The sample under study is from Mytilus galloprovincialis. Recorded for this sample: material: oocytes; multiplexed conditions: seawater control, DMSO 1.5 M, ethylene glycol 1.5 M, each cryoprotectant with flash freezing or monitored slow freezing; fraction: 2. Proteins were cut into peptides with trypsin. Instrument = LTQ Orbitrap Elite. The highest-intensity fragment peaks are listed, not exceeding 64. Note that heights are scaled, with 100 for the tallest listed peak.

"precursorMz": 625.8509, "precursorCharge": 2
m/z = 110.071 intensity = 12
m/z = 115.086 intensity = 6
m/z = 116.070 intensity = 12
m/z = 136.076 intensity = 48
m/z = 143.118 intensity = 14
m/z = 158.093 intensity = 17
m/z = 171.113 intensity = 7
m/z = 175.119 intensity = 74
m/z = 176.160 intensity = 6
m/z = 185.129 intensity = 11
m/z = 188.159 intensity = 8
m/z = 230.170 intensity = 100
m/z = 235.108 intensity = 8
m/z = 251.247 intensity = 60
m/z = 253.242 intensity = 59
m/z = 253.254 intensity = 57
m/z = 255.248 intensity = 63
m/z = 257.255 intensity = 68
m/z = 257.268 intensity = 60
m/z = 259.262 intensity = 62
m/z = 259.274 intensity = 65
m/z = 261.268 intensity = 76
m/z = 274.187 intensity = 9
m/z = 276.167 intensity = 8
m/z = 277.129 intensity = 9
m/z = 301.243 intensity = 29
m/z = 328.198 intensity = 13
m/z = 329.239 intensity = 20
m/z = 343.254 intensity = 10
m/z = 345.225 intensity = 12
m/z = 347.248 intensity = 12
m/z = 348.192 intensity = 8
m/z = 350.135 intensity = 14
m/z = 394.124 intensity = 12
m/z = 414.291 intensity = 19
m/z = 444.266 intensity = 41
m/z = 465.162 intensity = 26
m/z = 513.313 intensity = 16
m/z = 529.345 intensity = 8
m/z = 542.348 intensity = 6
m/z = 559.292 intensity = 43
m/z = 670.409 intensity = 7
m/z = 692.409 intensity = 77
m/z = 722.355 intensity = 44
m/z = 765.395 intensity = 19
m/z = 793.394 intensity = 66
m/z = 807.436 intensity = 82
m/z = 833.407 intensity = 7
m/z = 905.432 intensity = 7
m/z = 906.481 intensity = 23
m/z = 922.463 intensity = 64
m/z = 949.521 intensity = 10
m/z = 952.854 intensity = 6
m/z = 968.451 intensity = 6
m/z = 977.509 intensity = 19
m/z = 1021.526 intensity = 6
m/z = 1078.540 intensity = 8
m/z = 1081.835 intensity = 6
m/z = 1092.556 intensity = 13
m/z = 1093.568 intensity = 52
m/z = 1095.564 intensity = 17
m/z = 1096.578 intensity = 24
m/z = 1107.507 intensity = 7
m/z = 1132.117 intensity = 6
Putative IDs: {"[TMT6plex]-VN[Deamidated]DYALAVR": 0.99}
Molecular formula: C53[13C]4H92N13[15N]O17
Theoretical neutral mass: 1249.6869 Da
Backbone bonds with an ion: 8 of 8
Protein: Cytochrome c oxidase subunit 5A, mitochondrial (MGAL_10B070597, A0A8B6C1B9)
Protein positions: 156-164
Taxon: Mytilus galloprovincialis
Neutral mass: 1249.687 Da
Residues whose order the peaks leave open: none
What each peak is: imm Y (136.076), y_1-17 (158.093), y_1 (175.119), cleaved tag (230.170), y_2 (274.187), a_1 (301.243), y_3-17 (328.198), b_1 (329.239), y_3 (345.225), YAL internal (348.192), DYA internal (350.135), N[Deamidated]DY internal (394.124), b_2 (444.266), N[Deamidated]DYA internal (465.162), y_5 (529.345), b_3 (559.292), y_6 (692.409), b_4 (722.355), a_5 (765.395), b_5 (793.394), y_7 (807.436), y_8-17 (905.432), b_6 (906.481), y_8 (922.463), a_7 (949.521), b_7 (977.509)